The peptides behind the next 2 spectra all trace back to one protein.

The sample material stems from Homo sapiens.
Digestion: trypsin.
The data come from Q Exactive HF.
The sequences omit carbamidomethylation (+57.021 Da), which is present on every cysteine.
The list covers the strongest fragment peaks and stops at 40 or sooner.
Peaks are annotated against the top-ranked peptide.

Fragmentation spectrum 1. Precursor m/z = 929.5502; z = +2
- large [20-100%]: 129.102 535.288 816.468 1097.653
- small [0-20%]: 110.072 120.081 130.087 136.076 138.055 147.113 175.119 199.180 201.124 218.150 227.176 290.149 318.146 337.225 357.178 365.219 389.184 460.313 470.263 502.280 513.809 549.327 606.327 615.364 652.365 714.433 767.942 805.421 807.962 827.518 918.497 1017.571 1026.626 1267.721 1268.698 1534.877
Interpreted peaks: y(1) +K 147.113; y(2) +A 218.150; y(5) +PGY 535.288; y(6) +A 606.327; y(8) +AQ 805.421; y(10) +VI 1017.571; y(12) +HI 1267.721; y(15) +PGI 1534.877; y(15)++ 767.942; y(16)++ +P 816.468; b(2) +LL 227.176; y(1)-H2O 129.102; y(1)-NH3 130.087; y(2)-NH3 201.124; y(16)-NH3++ 807.962; a(2) 199.180; int PGY 318.146; int LPPG 365.219; int APGY 389.184; int PPGIH 502.280; int PPGIHI 615.364; imm. H 110.072; imm. Y 136.076
Matches:
- LLPPGIHIVIAQAPGYAK: 0.99

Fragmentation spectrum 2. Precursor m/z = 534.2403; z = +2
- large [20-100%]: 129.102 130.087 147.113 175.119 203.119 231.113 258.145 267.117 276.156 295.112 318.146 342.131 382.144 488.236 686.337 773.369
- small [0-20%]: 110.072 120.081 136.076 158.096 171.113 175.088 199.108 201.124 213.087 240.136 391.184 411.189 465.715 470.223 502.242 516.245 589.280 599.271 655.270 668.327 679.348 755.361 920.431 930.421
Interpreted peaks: y(1) +K 147.113; y(2) +E 276.156; y(3) +D 391.184; y(4) +P 488.236; y(5) +T 589.280; y(6) +P 686.337; y(7) +S 773.369; y(8) +F 920.431; b(2) +M[Oxidation]F 295.112; b(3) +S 382.144; y(1)-H2O 129.102; y(1)-NH3 130.087; y(2)-H2O 258.145; y(4)-H2O 470.223; y(6)-H2O 668.327; y(7)-H2O 755.361; b(2)-CH4SO 231.113; b(3)-CH4SO 318.146; b(5)-CH4SO 516.245; a(2) 267.117; precursor-CH4SO++ 502.242; int PT-CO 171.113; int PT 199.108; int PD 213.087; int PDE 342.131; int PTPD 411.189; imm. F 120.081
Matches:
- M[Oxidation]FSPTPDEK: 0.99

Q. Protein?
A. Carboxypeptidase Z (CPZ, Q66K79).

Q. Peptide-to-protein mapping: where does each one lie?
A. MFSPTPDEK (401-409), LLPPGIHIVIAQAPGYAK (543-560).

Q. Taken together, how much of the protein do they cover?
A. Coverage 4% (27/652 residues).